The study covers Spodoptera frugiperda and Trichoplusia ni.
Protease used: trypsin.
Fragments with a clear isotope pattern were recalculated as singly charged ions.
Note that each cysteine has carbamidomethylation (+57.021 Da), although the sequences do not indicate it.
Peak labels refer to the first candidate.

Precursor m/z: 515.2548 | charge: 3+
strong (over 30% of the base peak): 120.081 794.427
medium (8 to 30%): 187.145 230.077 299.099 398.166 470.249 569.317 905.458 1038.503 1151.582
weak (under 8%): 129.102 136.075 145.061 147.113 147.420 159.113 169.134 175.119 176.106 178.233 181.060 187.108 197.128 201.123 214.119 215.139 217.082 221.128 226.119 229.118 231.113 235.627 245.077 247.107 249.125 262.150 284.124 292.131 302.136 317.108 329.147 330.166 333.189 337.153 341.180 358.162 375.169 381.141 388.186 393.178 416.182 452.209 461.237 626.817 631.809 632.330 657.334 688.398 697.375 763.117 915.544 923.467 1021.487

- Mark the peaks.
  175.119 y1, 262.150 y2, 333.189 y3, 470.249 y4, 235.627 y4++, 569.317 y5, 697.375 y6, 794.427 y7, 923.467 y8, 1038.503 y9, 1151.582 y10, 626.817 y11++, 145.061 b2, 292.131 b3, 393.178 b4, 905.458 y8-H2O, 375.169 b4-H2O, 187.145 int TL-CO, 197.128 int TL-H2O, 201.123 int LD-CO, 215.139 int TL, 217.082 int DE-CO, 221.128 int FT-CO, 226.119 int PQ, 229.118 int LD, 231.113 int FT-H2O, 245.077 int DE, 249.125 int FT, 330.166 int TLD, 358.162 int LDE, 120.081 imm(F)

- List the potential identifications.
  SGFTLDEPQVHASR (prob. 0.99)

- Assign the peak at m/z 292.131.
  Peak at m/z 292.131, assigned b3: the first 3 residues (SGF), charge 1+.

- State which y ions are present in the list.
  y1, y2, y3, y4, y5, y6, y7, y8, y9, y10 and y11.

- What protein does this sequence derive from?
  Heat shock protein 83 (A0A6M3Z4U2, Spodoptera frugiperda), residues 660 to 673; it is shared, with other genes numbering 3.